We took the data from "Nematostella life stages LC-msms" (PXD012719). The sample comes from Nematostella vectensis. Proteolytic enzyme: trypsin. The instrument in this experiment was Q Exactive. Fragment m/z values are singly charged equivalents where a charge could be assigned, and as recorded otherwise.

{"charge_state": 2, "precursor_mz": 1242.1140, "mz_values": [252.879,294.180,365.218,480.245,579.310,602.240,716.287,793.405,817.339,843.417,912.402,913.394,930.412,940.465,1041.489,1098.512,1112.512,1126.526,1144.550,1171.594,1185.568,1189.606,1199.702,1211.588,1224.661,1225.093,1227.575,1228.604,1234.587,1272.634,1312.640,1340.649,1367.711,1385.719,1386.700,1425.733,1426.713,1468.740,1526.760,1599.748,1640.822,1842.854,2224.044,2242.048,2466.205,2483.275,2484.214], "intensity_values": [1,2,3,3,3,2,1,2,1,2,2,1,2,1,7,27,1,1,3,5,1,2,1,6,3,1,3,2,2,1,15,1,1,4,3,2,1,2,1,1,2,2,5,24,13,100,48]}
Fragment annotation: 294.180 is y2, 365.218 is y3, 480.245 is y4, 579.310 is y5, 602.240 is int(PSSQSD), 843.417 is b8, 1041.489 is y9, 1098.512 is y10, 1112.512 is y21-H2O^2+, 1171.594 is b11, 1185.568 is y22^2+, 1211.588 is y11, 1272.634 is b12, 1312.640 is y12, 1367.711 is b13-H2O, 1385.719 is b13, 1425.733 is y13, 1526.760 is y14, 1640.822 is y15, 1842.854 is y17, 2224.044 is y21-H2O, 2242.048 is y21
Leading candidate: LKPSSQSDNTITLGPYSDVDAFK
Posterior probability: 0.99
Monoisotopic mass: 2482.2227 Da | Backbone bonds with an ion: 14 of 22 | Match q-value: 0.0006 | From protein: Dolichyl-diphosphooligosaccharide--protein glycosyltransferase subunit 1 (NEMVEDRAFT_v1g241029, A7RVR9) | Location: 185-207 | Species: Nematostella vectensis | Residues whose order the peaks leave open: P3-Q6, S7-D8, P15-D18, F22-K23